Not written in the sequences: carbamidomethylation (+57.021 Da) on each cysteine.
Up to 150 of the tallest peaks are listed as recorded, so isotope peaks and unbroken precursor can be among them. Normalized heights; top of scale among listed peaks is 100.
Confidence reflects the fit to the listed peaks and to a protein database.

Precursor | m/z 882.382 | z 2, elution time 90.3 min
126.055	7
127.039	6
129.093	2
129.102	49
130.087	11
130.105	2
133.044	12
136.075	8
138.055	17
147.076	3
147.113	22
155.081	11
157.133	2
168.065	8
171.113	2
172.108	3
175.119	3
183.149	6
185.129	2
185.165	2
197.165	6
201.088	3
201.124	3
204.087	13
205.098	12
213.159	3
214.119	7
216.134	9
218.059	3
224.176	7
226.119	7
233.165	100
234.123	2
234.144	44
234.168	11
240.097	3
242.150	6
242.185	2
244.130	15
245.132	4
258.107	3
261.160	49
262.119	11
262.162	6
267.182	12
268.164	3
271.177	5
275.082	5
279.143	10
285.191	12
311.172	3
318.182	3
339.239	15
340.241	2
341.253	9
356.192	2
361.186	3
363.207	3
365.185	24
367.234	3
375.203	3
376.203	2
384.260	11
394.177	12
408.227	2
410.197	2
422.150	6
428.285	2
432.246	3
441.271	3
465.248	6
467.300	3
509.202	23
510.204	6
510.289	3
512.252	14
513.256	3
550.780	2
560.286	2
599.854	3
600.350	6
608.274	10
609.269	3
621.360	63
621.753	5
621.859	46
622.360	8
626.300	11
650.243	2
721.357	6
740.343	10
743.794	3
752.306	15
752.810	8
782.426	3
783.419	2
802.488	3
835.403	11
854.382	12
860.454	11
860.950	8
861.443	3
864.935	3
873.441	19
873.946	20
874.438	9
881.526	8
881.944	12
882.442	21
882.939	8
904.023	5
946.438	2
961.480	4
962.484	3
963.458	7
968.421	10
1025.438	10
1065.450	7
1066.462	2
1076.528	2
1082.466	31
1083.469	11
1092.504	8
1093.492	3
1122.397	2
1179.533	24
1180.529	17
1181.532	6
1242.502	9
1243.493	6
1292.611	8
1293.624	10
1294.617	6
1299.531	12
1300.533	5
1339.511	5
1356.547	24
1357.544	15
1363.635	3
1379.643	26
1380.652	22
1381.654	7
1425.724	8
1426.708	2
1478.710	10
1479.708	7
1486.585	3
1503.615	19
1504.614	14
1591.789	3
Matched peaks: y1-H2O (129.10) | y1-NH3 (130.09) | y1-H2O M+1 (130.11) | imm(C(cam)) (133.04) | y1 (147.11) | int(FG) (205.10) | y2-H2O (216.13) | int(GC) (218.06) | a2 (233.17) | int(NF-CO) (234.12) | y2 (234.14) | a2 M+1 (234.17) | b2 (261.16) | int(NF) (262.12) | b2 M+1 (262.16) | int(GGC) (275.08) | int(IFG) (318.18) | y3 (365.19) | int(IFGG) (375.20) | b3 (408.23) | int(FGGC) (422.15) | b4 (465.25) | y4 (512.25) | y4 M+1 (513.26) | y5-NH3 (609.27) | y11^2+ (621.75) | y5 (626.30) | y6 (740.34) | y14-NH3^2+ (743.79) | y14^2+ (752.31) | y14^2+ M+1 (752.81) | y7 (854.38) | y8 (968.42) | y9 (1025.44) | y10-NH3 (1065.45) | y10-NH3 M+1 (1066.46) | y10 (1082.47) | y10 M+1 (1083.47) | y11 (1242.50) | y12 (1299.53) | y12 M+1 (1300.53) | y13-NH3 (1339.51) | y13 (1356.55) | y13 M+1 (1357.54) | y14-NH3 (1486.59) | y14 (1503.62) | y14 M+1 (1504.61)
Top candidate: FIFGGCGGNNNNFMSK (almost certain, 99%)
Modifications: only the fixed ones
Elemental formula: C76H110N22O23S2
Monoisotopic mass: 1762.7556 Da
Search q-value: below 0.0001
From protein: BPTI/Kunitz inhibitor domain-containing protein (NEMVEDRAFT_v1g8445, A7RTP4)
Species: Nematostella vectensis
Stretches of unproven order: F1-I2

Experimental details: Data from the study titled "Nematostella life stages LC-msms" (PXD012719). Sample origin: Nematostella vectensis. enzyme=trypsin. The measurements used Q Exactive as the mass spectrometer and HCD for fragmentation.